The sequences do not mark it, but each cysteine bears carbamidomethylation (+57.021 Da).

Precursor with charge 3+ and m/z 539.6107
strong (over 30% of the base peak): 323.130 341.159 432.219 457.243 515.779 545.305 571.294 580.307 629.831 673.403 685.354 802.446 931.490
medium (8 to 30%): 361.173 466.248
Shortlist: {"ETQVEVEEKLAEGR": "very strong"}
Calculated mass: 1615.8053 Da
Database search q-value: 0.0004
Measured neutral mass: 1615.810 Da
Identified fragments:
- 580.307: y10^2
- 629.831: y11^2
- 931.490: y8
- 545.305: y5
- 685.354: y12-17^2
- 515.779: y9^2
- 571.294: y10-18^2
- 432.219: y4
- 457.243: y8-18^2
- 802.446: y7
- 673.403: y6
- 466.248: y8^2

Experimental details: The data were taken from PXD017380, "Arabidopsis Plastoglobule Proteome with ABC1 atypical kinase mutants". Biological source: Arabidopsis thaliana. Sample details: strain: Col-0; time: 2.5 weeks growth; medium: soil, 16 hour photoperiod. Proteins were digested with trypsin. The instrument used was Q Exactive.